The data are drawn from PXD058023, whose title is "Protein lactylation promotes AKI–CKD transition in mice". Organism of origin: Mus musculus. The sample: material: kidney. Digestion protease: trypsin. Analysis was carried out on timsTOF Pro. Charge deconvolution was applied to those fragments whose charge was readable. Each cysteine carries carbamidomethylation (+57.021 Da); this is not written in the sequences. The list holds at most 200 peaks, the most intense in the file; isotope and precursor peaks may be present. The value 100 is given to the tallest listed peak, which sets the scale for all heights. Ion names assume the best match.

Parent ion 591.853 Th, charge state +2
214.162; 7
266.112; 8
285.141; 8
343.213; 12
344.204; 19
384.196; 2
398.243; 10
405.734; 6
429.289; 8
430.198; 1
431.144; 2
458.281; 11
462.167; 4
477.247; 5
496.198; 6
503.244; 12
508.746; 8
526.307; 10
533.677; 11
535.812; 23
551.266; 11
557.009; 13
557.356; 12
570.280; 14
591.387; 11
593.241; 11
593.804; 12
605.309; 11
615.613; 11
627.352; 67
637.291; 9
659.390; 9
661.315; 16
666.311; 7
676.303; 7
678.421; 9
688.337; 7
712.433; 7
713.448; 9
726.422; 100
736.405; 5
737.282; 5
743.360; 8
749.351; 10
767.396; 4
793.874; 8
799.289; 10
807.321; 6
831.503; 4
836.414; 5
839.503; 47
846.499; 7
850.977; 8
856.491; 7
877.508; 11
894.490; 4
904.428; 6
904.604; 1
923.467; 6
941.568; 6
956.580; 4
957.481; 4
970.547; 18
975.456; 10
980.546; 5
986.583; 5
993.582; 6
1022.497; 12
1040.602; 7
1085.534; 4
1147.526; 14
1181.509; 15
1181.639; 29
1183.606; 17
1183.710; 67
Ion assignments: y3 (343.213), y6 (627.352), y7 (726.422), y8 (839.503), y9 (970.547), b3 (344.204), b7 (712.433)
Matches:
  VLMLVGVQPAR (near certain, 99%)
Elemental formula: C53H95N15O13S
Calculated monoisotopic mass: 1181.6954 Da
Intensity explained: 30%
Backbone bonds with an ion: 6 of 10
Protein match: Na(+)/dicarboxylate cotransporter 3 (Slc13a3, Q91Y63)
Residues whose order the peaks leave open: V1-L2, G6-V7, P9-R11